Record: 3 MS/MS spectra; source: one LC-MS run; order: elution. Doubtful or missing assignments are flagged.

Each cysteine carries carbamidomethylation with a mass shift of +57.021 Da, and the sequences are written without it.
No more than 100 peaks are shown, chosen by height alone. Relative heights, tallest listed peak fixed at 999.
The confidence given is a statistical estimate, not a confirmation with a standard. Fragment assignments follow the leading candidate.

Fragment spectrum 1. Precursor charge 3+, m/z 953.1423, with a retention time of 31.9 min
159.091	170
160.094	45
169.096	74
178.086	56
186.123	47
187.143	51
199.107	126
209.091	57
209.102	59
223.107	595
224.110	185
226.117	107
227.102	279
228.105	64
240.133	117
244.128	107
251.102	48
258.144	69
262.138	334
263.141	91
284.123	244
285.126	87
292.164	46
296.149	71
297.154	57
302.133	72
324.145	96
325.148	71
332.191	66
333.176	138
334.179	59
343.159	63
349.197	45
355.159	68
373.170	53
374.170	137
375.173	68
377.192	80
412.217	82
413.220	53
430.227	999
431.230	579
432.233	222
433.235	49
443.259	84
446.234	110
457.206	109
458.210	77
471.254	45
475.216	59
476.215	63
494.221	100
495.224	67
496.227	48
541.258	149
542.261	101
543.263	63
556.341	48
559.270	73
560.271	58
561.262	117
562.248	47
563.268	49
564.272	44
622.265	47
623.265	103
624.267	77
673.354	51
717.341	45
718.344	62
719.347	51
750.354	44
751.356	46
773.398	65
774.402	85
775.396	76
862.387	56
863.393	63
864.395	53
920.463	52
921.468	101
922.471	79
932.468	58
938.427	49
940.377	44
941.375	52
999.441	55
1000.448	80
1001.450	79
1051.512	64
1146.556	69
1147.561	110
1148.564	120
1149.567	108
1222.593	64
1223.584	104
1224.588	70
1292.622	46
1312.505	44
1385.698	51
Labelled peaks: 332.191 is y(3)+, 562.248 is y(5)+, 932.468 is y(9)+, 1223.584 is y(12)+, 258.144 is b(2)+, 471.254 is b(4)+, 1148.564 is y(11)-H2O+, 240.133 is b(2)-H2O+, 355.159 is b(3)-NH3+, 178.086 is b(3)-NH3++, 412.217 is b(8)-H2O++, 443.259 is a(4)+, 1149.567 is y(11)-H2O+ isotope, 1224.588 is y(12)+ isotope
Likeliest peptide: KENVIAGESGGITQHIGAYGVTLDN[+0.9840]GQK
Confidence: 0.80

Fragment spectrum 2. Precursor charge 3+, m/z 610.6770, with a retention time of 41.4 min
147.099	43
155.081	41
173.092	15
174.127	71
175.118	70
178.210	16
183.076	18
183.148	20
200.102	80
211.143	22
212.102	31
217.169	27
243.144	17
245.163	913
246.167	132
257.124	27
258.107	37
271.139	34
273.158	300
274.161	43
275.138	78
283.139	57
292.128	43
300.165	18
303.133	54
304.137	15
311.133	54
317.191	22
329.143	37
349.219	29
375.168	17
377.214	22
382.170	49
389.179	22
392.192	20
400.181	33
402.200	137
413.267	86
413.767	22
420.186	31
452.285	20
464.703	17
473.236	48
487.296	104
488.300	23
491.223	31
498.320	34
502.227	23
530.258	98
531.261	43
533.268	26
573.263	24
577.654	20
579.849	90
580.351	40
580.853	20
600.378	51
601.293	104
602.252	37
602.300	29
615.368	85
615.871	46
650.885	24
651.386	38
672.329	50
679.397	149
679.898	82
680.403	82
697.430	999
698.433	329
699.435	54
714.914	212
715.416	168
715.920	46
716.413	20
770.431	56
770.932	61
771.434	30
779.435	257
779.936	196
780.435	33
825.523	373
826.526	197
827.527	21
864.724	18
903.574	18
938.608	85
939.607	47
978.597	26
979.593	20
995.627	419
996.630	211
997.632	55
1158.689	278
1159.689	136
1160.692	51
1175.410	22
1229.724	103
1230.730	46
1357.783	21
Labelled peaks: 175.118 is y(1)+, 317.191 is y(3)+, 487.296 is y(5)+, 600.378 is y(6)+, 697.430 is y(7)+, 349.219 is y(7)++, 825.523 is y(8)+, 413.267 is y(8)++, 938.608 is y(9)+, 995.627 is y(10)+, 498.320 is y(10)++, 1158.689 is y(11)+, 579.849 is y(11)++, 1229.724 is y(12)+, 615.368 is y(12)++, 650.885 is y(13)++, 1357.783 is y(14)+, 679.397 is y(14)++, 714.914 is y(15)++, 779.435 is y(16)++, 273.158 is b(2)+, 402.200 is b(3)+, 473.236 is b(4)+, 530.258 is b(5)+, 601.293 is b(6)+, 672.329 is b(7)+, 300.165 is y(3)-NH3+, 978.597 is y(10)-NH3+, 770.431 is y(16)-H2O++, 245.163 is a(2)+, 183.148 is int. PI-CO, 200.102 is int. AGA, 211.143 is int. PI, 258.107 is int. EAG, 271.139 is int. AGAA, 292.128 is int. AYG, 329.143 is int. EAGA, 452.285 is int. PIGLA, 246.167 is a(2)+ isotope, 274.161 is b(2)+ isotope, 413.767 is y(8)++ isotope, 488.300 is y(5)+ isotope, 531.261 is b(5)+ isotope, 580.351 is y(11)++ isotope, 580.853 is y(11)++ 2nd isotope, 602.300 is b(6)+ isotope, 615.871 is y(12)++ isotope, 651.386 is y(13)++ isotope, 679.898 is y(14)++ isotope, 680.403 is y(14)++ 2nd isotope, 698.433 is y(7)+ isotope, 699.435 is y(7)+ 2nd isotope, 715.416 is y(15)++ isotope, 715.920 is y(15)++ 2nd isotope, 770.932 is y(16)-H2O++ isotope, 771.434 is y(16)-H2O++ 2nd isotope, 779.936 is y(16)++ isotope, 780.435 is y(16)++ 2nd isotope, 826.526 is y(8)+ isotope, 827.527 is y(8)+ 2nd isotope, 939.607 is y(9)+ isotope, 979.593 is y(10)-NH3+ isotope, 996.630 is y(10)+ isotope, 997.632 is y(10)+ 2nd isotope, 1159.689 is y(11)+ isotope, 1160.692 is y(11)+ 2nd isotope, 1230.730 is y(12)+ isotope
Likeliest peptide: [+26.0157]-VFEAGAAYGIKPIGLAAR
Confidence: 0.85
PTMs: an acetaldehyde adduct on the N-terminus
Error: -5.9 ppm
Intensity explained: 89%
Order taken from the database: V1-F2, G14-L15

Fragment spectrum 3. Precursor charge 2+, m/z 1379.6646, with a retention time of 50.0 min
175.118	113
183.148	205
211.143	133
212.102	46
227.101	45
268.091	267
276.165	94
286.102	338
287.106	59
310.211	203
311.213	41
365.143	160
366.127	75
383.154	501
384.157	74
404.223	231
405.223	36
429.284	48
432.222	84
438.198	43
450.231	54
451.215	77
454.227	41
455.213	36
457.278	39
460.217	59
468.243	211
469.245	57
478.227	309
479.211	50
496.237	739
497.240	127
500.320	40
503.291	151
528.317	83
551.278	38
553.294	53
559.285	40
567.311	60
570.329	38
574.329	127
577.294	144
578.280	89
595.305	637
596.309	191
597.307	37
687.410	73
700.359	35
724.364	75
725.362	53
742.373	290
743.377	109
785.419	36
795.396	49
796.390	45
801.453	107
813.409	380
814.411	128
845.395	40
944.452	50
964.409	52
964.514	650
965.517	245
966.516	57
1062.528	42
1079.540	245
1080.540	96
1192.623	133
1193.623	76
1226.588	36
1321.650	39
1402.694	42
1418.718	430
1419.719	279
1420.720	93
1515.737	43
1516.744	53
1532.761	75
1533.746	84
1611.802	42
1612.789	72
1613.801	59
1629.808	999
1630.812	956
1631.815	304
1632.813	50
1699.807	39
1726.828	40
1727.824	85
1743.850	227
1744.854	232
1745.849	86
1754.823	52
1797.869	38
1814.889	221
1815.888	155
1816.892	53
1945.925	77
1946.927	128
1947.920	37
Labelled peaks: 175.118 is y(1)+, 276.165 is y(2)+, 404.223 is y(3)+, 503.291 is y(4)+, 574.329 is y(5)+, 687.410 is y(6)+, 801.453 is y(7)+, 964.514 is y(8)+, 1079.540 is y(9)+, 1192.623 is y(10)+, 1418.718 is y(12)+, 1532.761 is y(13)+, 1629.808 is y(14)+, 1743.850 is y(15)+, 1814.889 is y(16)+, 1945.925 is y(17)+, 286.102 is b(2)+, 383.154 is b(3)+, 496.237 is b(4)+, 595.305 is b(5)+, 742.373 is b(6)+, 813.409 is b(7)+, 944.452 is b(8)+, 1226.588 is b(11)+, 1515.737 is y(13)-NH3+, 1611.802 is y(14)-H2O+, 1612.789 is y(14)-NH3+, 1726.828 is y(15)-NH3+, 1797.869 is y(16)-NH3+, 268.091 is b(2)-H2O+, 365.143 is b(3)-H2O+, 366.127 is b(3)-NH3+, 478.227 is b(4)-H2O+, 479.211 is b(4)-NH3+, 577.294 is b(5)-H2O+, 578.280 is b(5)-NH3+, 724.364 is b(6)-H2O+, 795.396 is b(7)-H2O+, 468.243 is a(4)+, 567.311 is a(5)+, 785.419 is a(7)+, 183.148 is int. PI-CO, 211.143 is int. PI, 212.102 is int. NP, 227.101 is int. PE, 310.211 is int. PIV, 438.198 is int. PNPE, 454.227 is int. NPEI, 455.213 is int. PEID, 457.278 is int. PIVF, 528.317 is int. PIVFA, 551.278 is int. PNPEI, 287.106 is b(2)+ isotope, 311.213 is int. PIV isotope, 384.157 is b(3)+ isotope, 405.223 is y(3)+ isotope, 469.245 is a(4)+ isotope, 497.240 is b(4)+ isotope, 596.309 is b(5)+ isotope, 597.307 is b(5)+ 2nd isotope, 725.362 is b(6)-H2O+ isotope, 743.377 is b(6)+ isotope, 814.411 is b(7)+ isotope, 965.517 is y(8)+ isotope, 966.516 is y(8)+ 2nd isotope, 1080.540 is y(9)+ isotope, 1193.623 is y(10)+ isotope, 1419.719 is y(12)+ isotope, 1420.720 is y(12)+ 2nd isotope, 1516.744 is y(13)-NH3+ isotope, 1613.801 is y(14)-NH3+ isotope, 1630.812 is y(14)+ isotope, 1631.815 is y(14)+ 2nd isotope, 1632.813 is y(14)+ 3rd isotope, 1744.854 is y(15)+ isotope, 1745.849 is y(15)+ 2nd isotope, 1815.888 is y(16)+ isotope, 1816.892 is y(16)+ 2nd isotope, 1946.927 is y(17)+ isotope, 1947.920 is y(17)+ 2nd isotope
Likeliest peptide: [+42.0106]-ENPIVFAMANPNPEIDYNLAVQTR
Confidence: 0.90
PTMs: acetylation on the N-terminus
Error: -10.4 ppm
Intensity explained: 93%
Order taken from the database: E1-N2, P13-E14

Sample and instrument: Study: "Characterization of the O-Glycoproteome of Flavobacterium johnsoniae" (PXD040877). The sample comes from Flavobacterium johnsoniae UW101. Sample details: strain: UW101; material: soluble fraction; extract: SDS-PAGE gel bands, trypsin digest. The peptides result from digestion with trypsin. Instrument for these spectra: Orbitrap Fusion Lumos.